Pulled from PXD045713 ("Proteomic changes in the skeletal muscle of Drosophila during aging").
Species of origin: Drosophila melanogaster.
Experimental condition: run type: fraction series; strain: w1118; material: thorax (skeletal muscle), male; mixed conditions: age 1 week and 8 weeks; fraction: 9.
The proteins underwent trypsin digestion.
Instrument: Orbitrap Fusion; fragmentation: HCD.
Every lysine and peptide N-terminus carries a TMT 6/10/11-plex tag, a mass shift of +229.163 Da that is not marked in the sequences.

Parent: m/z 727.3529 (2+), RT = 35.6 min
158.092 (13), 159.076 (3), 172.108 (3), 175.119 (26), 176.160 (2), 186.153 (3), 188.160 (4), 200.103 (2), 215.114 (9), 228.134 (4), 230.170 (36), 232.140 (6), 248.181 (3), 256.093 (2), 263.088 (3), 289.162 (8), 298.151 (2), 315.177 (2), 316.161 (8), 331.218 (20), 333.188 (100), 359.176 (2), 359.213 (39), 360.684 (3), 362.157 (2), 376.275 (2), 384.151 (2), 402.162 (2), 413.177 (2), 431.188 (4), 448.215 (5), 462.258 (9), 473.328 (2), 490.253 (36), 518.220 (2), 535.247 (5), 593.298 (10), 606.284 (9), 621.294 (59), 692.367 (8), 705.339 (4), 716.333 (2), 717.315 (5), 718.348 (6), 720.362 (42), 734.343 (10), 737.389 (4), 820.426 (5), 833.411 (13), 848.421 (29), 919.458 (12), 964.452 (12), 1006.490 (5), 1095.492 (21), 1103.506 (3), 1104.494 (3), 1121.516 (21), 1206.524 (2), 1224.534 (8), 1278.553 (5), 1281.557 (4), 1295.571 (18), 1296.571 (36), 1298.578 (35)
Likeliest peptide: EMMVQASDTGR 99%
PTMs: only the fixed ones; Theoretical neutral mass: 1452.6904 Da; Precursor error: +0.6 ppm; Intensity explained: 80%; Neutral mass: 1452.691 Da
Fragment annotation:
158.092 13 y1-NH3
159.076 3 int AS
172.108 3 int QA-CO
175.119 26 y1
176.160 2 ?
186.153 3 ?
188.160 4 ?
200.103 2 int QA
215.114 9 y2-NH3
228.134 4 int VQ
230.170 36 intact tag
232.140 6 y2
248.181 3 ?
256.093 2 ?
263.088 3 int MM
289.162 8 ?
298.151 2 ?
315.177 2 y3-H2O
316.161 8 y3-NH3
331.218 20 a1
333.188 100 y3
359.176 2 int MVQ
359.213 39 b1
360.684 3 ?
362.157 2 int MMV
376.275 2 ?
384.151 2 ?
402.162 2 int QASD
413.177 2 ?
431.188 4 y4-NH3
448.215 5 y4
462.258 9 a2
473.328 2 ?
490.253 36 b2
518.220 2 y5-NH3
535.247 5 y5
593.298 10 a3
606.284 9 y6
621.294 59 b3
692.367 8 a4
705.339 4 ?
716.333 2 y7-H2O
717.315 5 y7-NH3
718.348 6 precursor-H2O 2+
720.362 42 b4
734.343 10 y7
737.389 4 ?
820.426 5 a5
833.411 13 y8
848.421 29 b5
919.458 12 b6
964.452 12 y9
1006.490 5 b7
1095.492 21 y10
1103.506 3 b8-H2O
1104.494 3 b8-NH3
1121.516 21 b8
1206.524 2 ?
1224.534 8 ?
1278.553 5 ?
1281.557 4 ?
1295.571 18 ?
1296.571 36 ?
1298.578 35 ?